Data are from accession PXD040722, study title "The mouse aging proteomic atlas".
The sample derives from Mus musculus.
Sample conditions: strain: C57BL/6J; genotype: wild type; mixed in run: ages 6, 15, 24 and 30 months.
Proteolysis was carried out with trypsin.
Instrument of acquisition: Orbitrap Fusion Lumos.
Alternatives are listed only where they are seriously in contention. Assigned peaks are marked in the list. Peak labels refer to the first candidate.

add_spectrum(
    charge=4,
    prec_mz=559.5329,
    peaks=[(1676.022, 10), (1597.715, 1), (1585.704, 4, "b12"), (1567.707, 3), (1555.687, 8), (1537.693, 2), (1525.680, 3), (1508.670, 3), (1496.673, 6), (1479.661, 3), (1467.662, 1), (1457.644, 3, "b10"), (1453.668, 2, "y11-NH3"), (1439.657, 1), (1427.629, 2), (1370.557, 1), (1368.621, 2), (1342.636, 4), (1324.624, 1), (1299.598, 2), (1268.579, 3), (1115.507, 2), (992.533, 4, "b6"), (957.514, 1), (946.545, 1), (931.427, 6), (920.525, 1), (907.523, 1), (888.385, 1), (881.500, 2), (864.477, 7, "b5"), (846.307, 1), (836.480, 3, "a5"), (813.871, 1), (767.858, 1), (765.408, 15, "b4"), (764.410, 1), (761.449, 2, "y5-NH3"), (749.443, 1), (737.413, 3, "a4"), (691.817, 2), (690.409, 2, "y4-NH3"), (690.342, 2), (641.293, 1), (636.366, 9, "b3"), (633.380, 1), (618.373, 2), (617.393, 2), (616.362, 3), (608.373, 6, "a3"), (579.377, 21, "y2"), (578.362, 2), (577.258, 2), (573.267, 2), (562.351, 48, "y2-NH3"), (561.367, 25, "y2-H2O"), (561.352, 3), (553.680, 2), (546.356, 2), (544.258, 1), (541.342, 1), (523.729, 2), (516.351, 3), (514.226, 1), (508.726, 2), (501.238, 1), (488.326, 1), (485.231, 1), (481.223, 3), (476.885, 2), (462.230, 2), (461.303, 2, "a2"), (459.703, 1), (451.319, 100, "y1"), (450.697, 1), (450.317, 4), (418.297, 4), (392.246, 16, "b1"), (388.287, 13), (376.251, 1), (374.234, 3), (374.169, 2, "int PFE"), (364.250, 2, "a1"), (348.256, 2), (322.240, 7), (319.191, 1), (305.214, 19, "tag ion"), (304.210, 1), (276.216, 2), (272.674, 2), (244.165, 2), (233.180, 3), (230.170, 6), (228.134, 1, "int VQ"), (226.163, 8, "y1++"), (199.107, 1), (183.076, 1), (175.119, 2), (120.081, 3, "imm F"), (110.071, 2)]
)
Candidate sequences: {"[TMTpro]-SPFEVQVSPEAGAQK[TMTpro] + an iron(III) ion in place of three protons (+52.911 Da) (site open)": "90%"}
Protein: Filamin-C (Flnc, Q8VHX6) | Neutral mass: 2234.102 Da